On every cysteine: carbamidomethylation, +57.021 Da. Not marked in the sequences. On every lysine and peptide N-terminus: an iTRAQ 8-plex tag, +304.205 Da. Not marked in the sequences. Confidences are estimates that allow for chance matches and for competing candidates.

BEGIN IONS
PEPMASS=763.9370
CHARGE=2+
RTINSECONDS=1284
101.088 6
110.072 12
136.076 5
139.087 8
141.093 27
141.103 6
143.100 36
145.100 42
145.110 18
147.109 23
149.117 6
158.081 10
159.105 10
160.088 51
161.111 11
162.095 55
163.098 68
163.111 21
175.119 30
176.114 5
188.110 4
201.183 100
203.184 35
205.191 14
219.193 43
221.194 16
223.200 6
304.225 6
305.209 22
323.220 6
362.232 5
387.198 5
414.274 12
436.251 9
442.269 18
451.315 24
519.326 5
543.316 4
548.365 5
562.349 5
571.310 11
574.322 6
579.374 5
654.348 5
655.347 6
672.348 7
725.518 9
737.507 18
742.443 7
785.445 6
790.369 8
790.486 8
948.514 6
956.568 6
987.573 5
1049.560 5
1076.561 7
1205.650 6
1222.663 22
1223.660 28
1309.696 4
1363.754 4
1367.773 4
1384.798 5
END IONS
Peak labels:
  451.315 y1
  305.209 tag ion
  442.269 b1
  110.072 Imm-H
  414.274 a1
  571.310 b2
  1076.561 b6
  742.443 y3
  785.445 b4
  948.514 b5
  956.568 y5
  654.348 b3-H2O
  136.076 Imm-Y
  579.374 y2
  562.349 y2-NH3
  543.316 y6++
Proposed peptide: HETLYQK (70%)

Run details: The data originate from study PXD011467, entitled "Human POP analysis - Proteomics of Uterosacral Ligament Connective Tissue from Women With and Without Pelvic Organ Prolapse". Sampled organism(s): Homo sapiens. Proteins were proteolysed with trypsin. What were the spectra measured on? Q Exactive.